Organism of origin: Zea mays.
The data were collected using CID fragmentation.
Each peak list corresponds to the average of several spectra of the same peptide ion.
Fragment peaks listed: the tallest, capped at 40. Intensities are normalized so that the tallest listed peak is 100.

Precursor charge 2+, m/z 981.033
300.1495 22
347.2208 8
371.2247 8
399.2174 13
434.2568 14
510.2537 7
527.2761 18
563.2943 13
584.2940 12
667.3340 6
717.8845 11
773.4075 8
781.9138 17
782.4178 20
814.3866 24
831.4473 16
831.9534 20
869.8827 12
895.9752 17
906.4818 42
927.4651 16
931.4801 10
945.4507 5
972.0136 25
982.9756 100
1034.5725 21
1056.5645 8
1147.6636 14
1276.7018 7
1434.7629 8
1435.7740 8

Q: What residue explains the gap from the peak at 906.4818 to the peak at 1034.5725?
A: A gap of 128.0907 fits lysine (K), residue mass 128.0950.

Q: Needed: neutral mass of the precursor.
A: First m/z − 1.00728, then × 2: 1960.051 Da.

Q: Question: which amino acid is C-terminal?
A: K = lysine.

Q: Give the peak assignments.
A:
* 300.1495 = b3
* 347.2208 = y3
* 371.2247 = a4
* 399.2174 = b4
* 434.2568 = y4
* 510.2537 = b5-NH3
* 527.2761 = b5
* 563.2943 = y5
* 584.2940 = b6
* 667.3340 = b7-H2O
* 717.8845 = y13^2+
* 773.4075 = y14-NH3^2+
* 781.9138 = y14^2+
* 782.4178 = y14^2+ isotope
* 814.3866 = b8
* 831.4473 = y15^2+
* 831.9534 = y15^2+ isotope
* 895.9752 = y16^2+
* 906.4818 = y8
* 927.4651 = b9
* 931.4801 = y17^2+
* 972.0136 = precursor-H2O^2+
* 1034.5725 = y9
* 1147.6636 = y10
* 1276.7018 = y11
* 1434.7629 = y13
* 1435.7740 = y13 isotope

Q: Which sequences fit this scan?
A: VAEVQGTEIKPFVESLSK
Estimated confidence: 99%

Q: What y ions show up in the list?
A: y3, y4, y5, y8, y9, y10, y11, y13, y14, y15, y16 and y17.

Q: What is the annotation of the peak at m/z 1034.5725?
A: That's y9 at m/z 1034.5725, in other words the last 9 residues (KPFVESLSK), charge 1+.

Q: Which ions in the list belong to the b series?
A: b3, b4, b5, b6, b8 and b9.